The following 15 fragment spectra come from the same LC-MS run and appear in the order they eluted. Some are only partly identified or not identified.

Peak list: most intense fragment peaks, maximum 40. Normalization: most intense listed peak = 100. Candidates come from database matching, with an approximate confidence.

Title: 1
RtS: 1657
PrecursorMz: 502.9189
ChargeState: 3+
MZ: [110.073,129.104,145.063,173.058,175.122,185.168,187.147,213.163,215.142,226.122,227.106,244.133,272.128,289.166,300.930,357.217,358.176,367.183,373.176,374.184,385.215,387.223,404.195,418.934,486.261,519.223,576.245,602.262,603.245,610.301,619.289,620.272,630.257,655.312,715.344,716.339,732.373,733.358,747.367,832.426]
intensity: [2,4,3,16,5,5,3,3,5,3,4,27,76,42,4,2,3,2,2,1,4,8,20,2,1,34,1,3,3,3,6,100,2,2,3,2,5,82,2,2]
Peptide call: unidentified

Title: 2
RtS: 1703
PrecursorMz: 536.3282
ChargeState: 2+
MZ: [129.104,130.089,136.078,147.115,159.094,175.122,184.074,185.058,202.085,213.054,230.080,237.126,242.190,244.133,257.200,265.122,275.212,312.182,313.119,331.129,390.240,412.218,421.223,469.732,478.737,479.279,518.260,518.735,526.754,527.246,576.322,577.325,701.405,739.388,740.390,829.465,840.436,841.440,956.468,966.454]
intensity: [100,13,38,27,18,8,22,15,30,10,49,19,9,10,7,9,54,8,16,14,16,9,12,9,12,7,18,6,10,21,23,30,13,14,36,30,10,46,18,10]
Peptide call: LKQEVLNAR with an M+1 precursor (more likely than not, 75%)
Peak identities: 175.122 (y1), 701.405 (y6), 829.465 (y7), 479.279 (y8(2+)), 242.190 (b2)

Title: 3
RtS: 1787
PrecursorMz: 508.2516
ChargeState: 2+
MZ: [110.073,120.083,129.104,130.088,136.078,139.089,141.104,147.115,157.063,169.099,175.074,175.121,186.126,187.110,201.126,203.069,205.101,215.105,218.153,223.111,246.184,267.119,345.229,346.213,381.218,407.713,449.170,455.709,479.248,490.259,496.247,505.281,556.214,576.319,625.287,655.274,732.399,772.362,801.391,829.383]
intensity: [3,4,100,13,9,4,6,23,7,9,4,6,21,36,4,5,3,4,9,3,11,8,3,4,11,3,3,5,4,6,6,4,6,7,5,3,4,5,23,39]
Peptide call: GKGFEDYAK with an M+1 precursor (highly likely, 90%)
Peak identities: 147.115 (y1), 218.153 (y2), 381.218 (y3), 496.247 (y4), 625.287 (y5), 772.362 (y6), 829.383 (y7), 479.248 (y8(2+)), 186.126 (b2), 129.104 (y1-H2O), 130.088 (y1-NH3), 201.126 (y2-NH3), 169.099 (b2-NH3), 449.170 (int GFED), 120.083 (imm(F)), 136.078 (imm(Y))

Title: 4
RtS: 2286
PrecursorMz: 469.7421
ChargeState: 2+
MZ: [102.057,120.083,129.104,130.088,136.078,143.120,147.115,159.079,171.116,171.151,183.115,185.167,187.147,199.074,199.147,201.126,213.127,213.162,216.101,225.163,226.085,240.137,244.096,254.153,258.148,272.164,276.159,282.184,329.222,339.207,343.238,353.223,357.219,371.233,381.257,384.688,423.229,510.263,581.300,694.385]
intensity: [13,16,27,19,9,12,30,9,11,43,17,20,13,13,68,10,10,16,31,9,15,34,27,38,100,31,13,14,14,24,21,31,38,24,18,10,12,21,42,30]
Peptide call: NELASFEK with an M+1 precursor (almost certain, 99%)
Peak identities: 147.115 (y1), 276.159 (y2), 423.229 (y3), 510.263 (y4), 581.300 (y5), 694.385 (y6), 244.096 (b2), 129.104 (y1-H2O), 130.088 (y1-NH3), 258.148 (y2-H2O), 226.085 (b2-H2O), 216.101 (a2), 254.153 (int LAS-H2O), 272.164 (int LAS), 102.057 (imm(E)), 120.083 (imm(F))

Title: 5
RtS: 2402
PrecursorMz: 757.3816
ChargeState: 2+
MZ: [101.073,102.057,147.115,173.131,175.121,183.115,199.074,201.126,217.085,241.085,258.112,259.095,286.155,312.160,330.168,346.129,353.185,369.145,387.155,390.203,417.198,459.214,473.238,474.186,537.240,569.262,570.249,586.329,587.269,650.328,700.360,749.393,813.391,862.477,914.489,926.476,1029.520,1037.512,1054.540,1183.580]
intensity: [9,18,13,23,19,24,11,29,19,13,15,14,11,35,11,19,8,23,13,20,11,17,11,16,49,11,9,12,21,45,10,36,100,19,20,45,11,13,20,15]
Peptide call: LSEEQIYIM[+15.9949]NEK with an M+1 precursor (almost certain, 99%)
Peak identities: 147.115 (y1), 390.203 (y3), 537.240 (y4), 650.328 (y5), 813.391 (y6), 926.476 (y7), 1054.540 (y8), 1183.580 (y9), 201.126 (b2), 330.168 (b3), 459.214 (b4), 587.269 (b5), 700.360 (b6), 473.238 (y4-CH4SO), 586.329 (y5-CH4SO), 749.393 (y6-CH4SO), 862.477 (y7-CH4SO), 1037.512 (y8-NH3), 183.115 (b2-H2O), 312.160 (b3-H2O), 569.262 (b5-H2O), 570.249 (b5-NH3), 173.131 (a2), 199.074 (int SE-H2O), 217.085 (int SE), 241.085 (int EE-H2O), 258.112 (int EQ), 259.095 (int EE), 346.129 (int SEE), 369.145 (int EEQ-H2O), 387.155 (int EEQ), 474.186 (int SEEQ), 101.073 (imm(Q)), 102.057 (imm(E))

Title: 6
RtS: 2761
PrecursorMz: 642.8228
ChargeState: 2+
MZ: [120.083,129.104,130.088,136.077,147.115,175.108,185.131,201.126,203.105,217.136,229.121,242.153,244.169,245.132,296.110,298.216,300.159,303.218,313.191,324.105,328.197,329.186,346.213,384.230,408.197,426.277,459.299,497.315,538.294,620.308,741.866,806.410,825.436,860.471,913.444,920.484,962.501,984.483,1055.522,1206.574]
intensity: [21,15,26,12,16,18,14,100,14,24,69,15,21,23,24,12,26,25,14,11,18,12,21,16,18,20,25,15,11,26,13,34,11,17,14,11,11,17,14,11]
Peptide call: DLAAEM[+15.9949]VDLYK with an M+1 precursor (almost certain, 99%)
Peak identities: 147.115 (y1), 538.294 (y4), 913.444 (y7), 984.483 (y8), 1055.522 (y9), 229.121 (b2), 300.159 (b3), 129.104 (y1-H2O), 130.088 (y1-NH3), 920.484 (y8-CH4SO), 201.126 (a2), 136.077 (imm(Y))

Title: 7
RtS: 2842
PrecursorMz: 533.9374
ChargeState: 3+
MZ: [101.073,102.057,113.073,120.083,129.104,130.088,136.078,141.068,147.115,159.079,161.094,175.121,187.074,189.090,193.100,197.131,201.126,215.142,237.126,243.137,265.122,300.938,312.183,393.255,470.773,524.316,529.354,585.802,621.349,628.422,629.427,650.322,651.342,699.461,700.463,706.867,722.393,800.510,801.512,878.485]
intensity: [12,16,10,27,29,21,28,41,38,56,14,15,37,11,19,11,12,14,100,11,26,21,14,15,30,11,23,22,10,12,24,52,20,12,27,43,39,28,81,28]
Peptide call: GEIEDDYRIDFVK with an M+1 precursor (almost certain, 99%)
Peak identities: 147.115 (y1), 393.255 (y3), 197.131 (y3(2+)), 470.773 (y7(2+)), 585.802 (y9(2+)), 650.322 (y10(2+)), 706.867 (y11(2+)), 187.074 (b2), 129.104 (y1-H2O), 130.088 (y1-NH3), 159.079 (a2), 102.057 (imm(E)), 120.083 (imm(F)), 136.078 (imm(Y))

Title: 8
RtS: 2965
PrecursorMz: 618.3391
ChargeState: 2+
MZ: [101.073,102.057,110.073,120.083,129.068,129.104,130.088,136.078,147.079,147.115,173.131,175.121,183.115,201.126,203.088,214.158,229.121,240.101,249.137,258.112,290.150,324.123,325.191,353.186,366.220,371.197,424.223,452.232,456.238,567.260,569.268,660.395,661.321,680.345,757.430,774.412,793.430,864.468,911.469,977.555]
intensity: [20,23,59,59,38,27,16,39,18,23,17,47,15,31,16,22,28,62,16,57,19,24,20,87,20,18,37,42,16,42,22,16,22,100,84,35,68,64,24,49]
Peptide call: EQLAILDYNR with an M+1 precursor (almost certain, 99%)
Peak identities: 175.121 (y1), 452.232 (y3), 567.260 (y4), 680.345 (y5), 793.430 (y6), 864.468 (y7), 977.555 (y8), 258.112 (b2), 371.197 (b3), 240.101 (b2-H2O), 353.186 (b3-H2O), 424.223 (b4-H2O), 102.057 (a1), 201.126 (int LD-CO), 229.121 (int LD), 101.073 (imm(Q)), 136.078 (imm(Y))

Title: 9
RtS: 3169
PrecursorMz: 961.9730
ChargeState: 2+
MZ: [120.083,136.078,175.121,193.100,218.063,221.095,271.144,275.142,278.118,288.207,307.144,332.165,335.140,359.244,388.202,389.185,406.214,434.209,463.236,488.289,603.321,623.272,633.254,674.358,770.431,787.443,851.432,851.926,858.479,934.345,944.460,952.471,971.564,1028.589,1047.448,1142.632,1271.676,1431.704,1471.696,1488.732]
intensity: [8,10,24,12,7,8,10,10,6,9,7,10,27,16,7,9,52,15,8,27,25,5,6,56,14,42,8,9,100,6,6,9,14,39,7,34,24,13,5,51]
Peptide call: GYGGVGC[+57.0215]ENGIALADEALR with an M+1 precursor (almost certain, 99%)
Peak identities: 175.121 (y1), 288.207 (y2), 359.244 (y3), 488.289 (y4), 603.321 (y5), 674.358 (y6), 787.443 (y7), 858.479 (y8), 971.564 (y9), 1028.589 (y10), 1142.632 (y11), 1271.676 (y12), 1431.704 (y13), 1488.732 (y14), 851.432 (y17(2+)), 221.095 (b2), 278.118 (b3), 335.140 (b4), 434.209 (b5), 1471.696 (y14-NH3), 633.254 (b7-H2O), 934.345 (b10-NH3), 193.100 (a2), 307.144 (a4), 406.214 (a5), 952.471 (precursor-H2O(2+)), 218.063 (int GC[+57.0215]), 271.144 (int GGVG), 136.078 (imm(Y)), 851.926 (y17(2+) 13C)

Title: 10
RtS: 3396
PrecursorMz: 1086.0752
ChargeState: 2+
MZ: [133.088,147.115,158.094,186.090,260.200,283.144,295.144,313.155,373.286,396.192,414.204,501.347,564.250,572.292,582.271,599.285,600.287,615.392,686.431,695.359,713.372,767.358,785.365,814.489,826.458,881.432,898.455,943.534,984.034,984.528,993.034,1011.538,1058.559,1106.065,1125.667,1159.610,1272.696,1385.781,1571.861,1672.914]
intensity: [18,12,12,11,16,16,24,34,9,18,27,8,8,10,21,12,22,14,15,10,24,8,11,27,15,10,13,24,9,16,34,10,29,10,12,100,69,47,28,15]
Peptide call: NAPSQTWLITDEGAANQILK with an M+1 precursor (almost certain, 99%)
Peak identities: 147.115 (y1), 260.200 (y2), 373.286 (y3), 501.347 (y4), 615.392 (y5), 686.431 (y6), 814.489 (y8), 943.534 (y9), 1058.559 (y10), 1159.610 (y11), 1272.696 (y12), 1385.781 (y13), 1571.861 (y14), 1672.914 (y15), 993.034 (y18(2+)), 186.090 (b2), 283.144 (b3), 599.285 (b6), 785.365 (b7), 898.455 (b8), 1011.538 (b9), 984.034 (y18-H2O(2+)), 984.528 (y18-NH3(2+)), 767.358 (b7-H2O), 881.432 (b8-NH3), 158.094 (a2), 295.144 (int PSQ-H2O), 313.155 (int PSQ), 414.204 (int PSQT), 600.287 (int PSQTW), 713.372 (int PSQTWL)

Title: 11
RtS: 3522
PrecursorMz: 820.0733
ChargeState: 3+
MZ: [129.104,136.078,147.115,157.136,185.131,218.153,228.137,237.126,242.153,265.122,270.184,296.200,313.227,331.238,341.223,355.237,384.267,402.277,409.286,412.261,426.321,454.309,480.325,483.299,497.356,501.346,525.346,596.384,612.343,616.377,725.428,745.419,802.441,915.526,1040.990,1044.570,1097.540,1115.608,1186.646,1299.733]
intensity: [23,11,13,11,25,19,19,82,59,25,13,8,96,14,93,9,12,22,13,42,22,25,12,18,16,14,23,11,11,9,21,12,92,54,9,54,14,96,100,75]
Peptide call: TYLDDSWALHTDLYQINMMK (less likely, 15%) or THLSSELHEAYDADTKEELAAK (less likely, 10%)
Peak identities under the best match: 147.115 (y1), 1040.990 (y17(2+)), 1097.540 (y18(2+)), 265.122 (b2), 237.126 (a2), 136.078 (imm(Y))

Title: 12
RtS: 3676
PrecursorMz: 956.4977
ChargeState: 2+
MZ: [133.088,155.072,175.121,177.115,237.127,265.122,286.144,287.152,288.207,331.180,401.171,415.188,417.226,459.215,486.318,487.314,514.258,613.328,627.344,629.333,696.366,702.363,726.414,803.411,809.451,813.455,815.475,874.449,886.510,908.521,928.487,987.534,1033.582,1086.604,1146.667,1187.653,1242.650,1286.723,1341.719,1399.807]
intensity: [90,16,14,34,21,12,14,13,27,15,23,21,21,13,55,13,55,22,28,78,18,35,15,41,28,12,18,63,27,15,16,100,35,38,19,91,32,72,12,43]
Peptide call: TYEENQLFATLDPLTR with an M+1 precursor (highly likely, 90%)
Peak identities: 175.121 (y1), 815.475 (y7), 886.510 (y8), 1033.582 (y9), 1146.667 (y10), 265.122 (b2), 237.127 (a2)

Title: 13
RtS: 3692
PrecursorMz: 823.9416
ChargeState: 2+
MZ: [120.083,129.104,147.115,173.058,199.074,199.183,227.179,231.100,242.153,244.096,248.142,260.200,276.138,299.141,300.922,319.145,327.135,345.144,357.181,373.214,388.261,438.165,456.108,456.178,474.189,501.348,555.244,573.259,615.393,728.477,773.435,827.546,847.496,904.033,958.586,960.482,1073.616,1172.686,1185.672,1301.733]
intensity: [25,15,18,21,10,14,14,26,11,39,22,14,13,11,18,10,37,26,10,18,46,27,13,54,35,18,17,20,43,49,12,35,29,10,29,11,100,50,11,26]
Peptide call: N[+0.9840]GATEVDMVINIGALK with an M+1 precursor (highly likely, 90%)
Peak identities: 147.115 (y1), 260.200 (y2), 388.261 (y4), 501.348 (y5), 615.393 (y6), 728.477 (y7), 827.546 (y8), 958.586 (y9), 1073.616 (y10), 1172.686 (y11), 1301.733 (y12), 173.058 (b2), 244.096 (b3), 345.144 (b4), 474.189 (b5), 573.259 (b6), 129.104 (y1-H2O), 327.135 (b4-H2O), 456.178 (b5-H2O), 555.244 (b6-H2O), 231.100 (int TE), 242.153 (int IGA)

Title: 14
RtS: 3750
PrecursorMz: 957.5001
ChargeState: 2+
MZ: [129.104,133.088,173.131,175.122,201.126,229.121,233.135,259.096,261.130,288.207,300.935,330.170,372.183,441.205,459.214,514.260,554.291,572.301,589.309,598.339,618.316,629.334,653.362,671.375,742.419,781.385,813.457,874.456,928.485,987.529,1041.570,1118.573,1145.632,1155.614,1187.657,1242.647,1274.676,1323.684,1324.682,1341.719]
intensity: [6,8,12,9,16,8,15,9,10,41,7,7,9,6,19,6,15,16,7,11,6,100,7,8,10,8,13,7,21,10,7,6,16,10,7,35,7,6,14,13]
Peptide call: M[+15.9949]ITNLGQIMLYVEDQK with an M+2 precursor (about even, 55%) or M[+15.9949]ITNIGQIMLYVEDQK with an M+2 precursor (less likely, 20%)
Peak identities under the best match: 618.316 (y5), 781.385 (y6), 1323.684 (y11), 261.130 (b2), 589.309 (b5), 129.104 (y1-H2O), 874.456 (y15-NH3(2+)), 233.135 (a2), 1324.682 (y11 13C)

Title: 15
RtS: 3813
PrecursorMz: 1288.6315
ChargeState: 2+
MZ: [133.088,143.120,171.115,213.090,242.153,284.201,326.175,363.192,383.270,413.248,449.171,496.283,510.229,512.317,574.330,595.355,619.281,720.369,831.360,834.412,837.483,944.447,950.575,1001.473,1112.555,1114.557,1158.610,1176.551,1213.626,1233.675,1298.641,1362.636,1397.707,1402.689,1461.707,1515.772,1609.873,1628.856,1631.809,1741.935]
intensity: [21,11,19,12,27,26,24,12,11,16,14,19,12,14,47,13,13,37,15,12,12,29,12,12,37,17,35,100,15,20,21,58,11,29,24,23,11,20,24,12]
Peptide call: GIAFDDPDIGIVWPMNNPIM[+15.9949]SEK with an M+1 precursor (almost certain, 99%)
Peak identities: 363.192 (y3), 510.229 (y4), 720.369 (y6), 834.412 (y7), 1176.551 (y10), 1362.636 (y11), 1461.707 (y12), 1631.809 (y14), 171.115 (b2), 242.153 (b3), 619.281 (b6), 831.360 (b8), 944.447 (b9), 1001.473 (b10), 1114.557 (b11), 1213.626 (b12), 1112.555 (y10-CH4SO), 1298.641 (y11-CH4SO), 1397.707 (y12-CH4SO), 143.120 (a2), 213.090 (int DP), 284.201 (int IGI), 326.175 (int PDI), 383.270 (int IGIV), 449.171 (int AFDD), 496.283 (int PDIGI), 595.355 (int PDIGIV)

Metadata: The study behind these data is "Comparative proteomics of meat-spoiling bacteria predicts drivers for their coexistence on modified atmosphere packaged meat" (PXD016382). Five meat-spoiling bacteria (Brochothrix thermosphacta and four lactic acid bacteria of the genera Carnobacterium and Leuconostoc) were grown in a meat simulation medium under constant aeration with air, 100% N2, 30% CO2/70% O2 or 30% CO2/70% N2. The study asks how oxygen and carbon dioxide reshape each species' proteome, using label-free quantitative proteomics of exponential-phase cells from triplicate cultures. Recorded for this sample: material: bacterial cells; medium: meat simulation medium; time: exponential growth phase. The peptides result from digestion with trypsin. Recorded with HCD fragmentation (instrument: Q Exactive HF-X).